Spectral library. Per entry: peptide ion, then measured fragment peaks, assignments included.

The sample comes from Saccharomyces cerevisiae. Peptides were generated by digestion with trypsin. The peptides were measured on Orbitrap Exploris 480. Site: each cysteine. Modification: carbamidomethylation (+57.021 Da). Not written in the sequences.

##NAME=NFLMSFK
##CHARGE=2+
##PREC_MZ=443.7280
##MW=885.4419
104.05 [52] (Imm-M)
120.08 [935] (Imm-F)
129.10 [344] (y1-H2O)
130.07 [198]
130.09 [213] (y1-NH3)
147.07 [38]
147.11 [440] (y1)
149.04 [413]
150.04 [47]
167.06 [67]
169.13 [48]
172.08 [45]
175.09 [214]
189.10 [44]
200.07 [54]
201.07 [22] (internal MS-H2O)
207.11 [90]
216.11 [29]
217.10 [253]
217.14 [88] (internal LM-CO)
219.08 [46] (internal MS)
221.08 [999]
222.08 [231]
233.16 [97] (internal FL-CO)
234.12 [959] (a2)
239.09 [399]
245.09 [91] (b2-NH3)
245.13 [89] (internal LM)
261.16 [49] (internal FL)
262.12 [150] (b2)
271.14 [268]
276.17 [54] (y2-H2O)
281.05 [139]
285.01 [87]
294.18 [338] (y2)
299.06 [131]
299.14 [57]
313.15 [174]
316.17 [51]
330.18 [31]
332.16 [103] (internal LMS)
341.15 [176]
348.14 [63]
354.18 [37]
355.07 [143]
363.20 [39] (y3-H2O)
375.20 [83] (b3)
381.21 [589] (y3)
391.70 [69]
426.70 [249]
433.23 [27]
451.24 [22]
461.22 [35]
472.19 [23]
489.21 [21] (b4-NH3)
494.24 [87] (y4-H2O)
512.25 [881] (y4)
541.21 [49]
559.22 [60]
607.33 [26] (y5-H2O)
625.34 [682] (y5)
635.32 [23]
772.41 [129] (y6)
782.39 [132]
//
Estimated probability: 0.99

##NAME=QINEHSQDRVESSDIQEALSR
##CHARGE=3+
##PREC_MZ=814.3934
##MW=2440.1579
101.07 [49] (a1)
110.07 [59] (Imm-H)
129.07 [34]
175.12 [51] (y1)
196.14 [79]
197.13 [101]
214.16 [200] (a2)
224.14 [44] (b2-H2O)
225.12 [22] (b2-NH3)
242.15 [49] (b2)
244.09 [17] (internal NE)
338.18 [22] (b3-H2O)
339.17 [43] (b3-NH3)
446.27 [61] (y4)
467.22 [28] (b4-H2O)
546.25 [33] (b9-NH3++)
575.32 [48] (y5)
577.27 [39]
605.27 [38] (b5-NH3)
652.99 [49]
660.30 [54] (b11-NH3++)
703.38 [71] (y6)
728.34 [18]
734.01 [46] (y19+++)
734.35 [74] (y19+++ 13C)
745.38 [94] (y13++)
771.71 [18] (y20+++)
772.04 [31] (y20+++ 13C)
775.36 [24]
796.34 [22]
797.03 [33]
802.41 [37]
802.73 [142]
803.05 [199]
803.70 [72]
804.35 [33] (b14-H2O++)
804.85 [95] (b14-NH3++)
808.40 [443]
808.73 [999] (parent-NH3+++)
809.70 [139]
816.46 [114] (y7)
861.39 [22] (b15-NH3++)
866.93 [62] (y15++)
910.45 [259] (y16++)
925.43 [21] (b16-NH3++)
931.48 [26] (y8)
935.39 [19] (b8-NH3)
970.46 [30] (y17-NH3++)
978.97 [217] (y17++)
989.95 [26] (b17-NH3++)
1018.52 [28] (y9)
1034.48 [25] (y18-H2O++)
1043.50 [89] (y18++)
1091.53 [20]
1092.01 [46] (y19-NH3++)
1092.50 [35]
1100.52 [307] (y19++)
1101.99 [51]
1105.55 [53] (y10)
1106.54 [42]
1157.05 [21] (y20++)
1162.54 [33]
1234.60 [21] (y11)
1333.65 [18] (y12)
//
Estimated probability: 0.99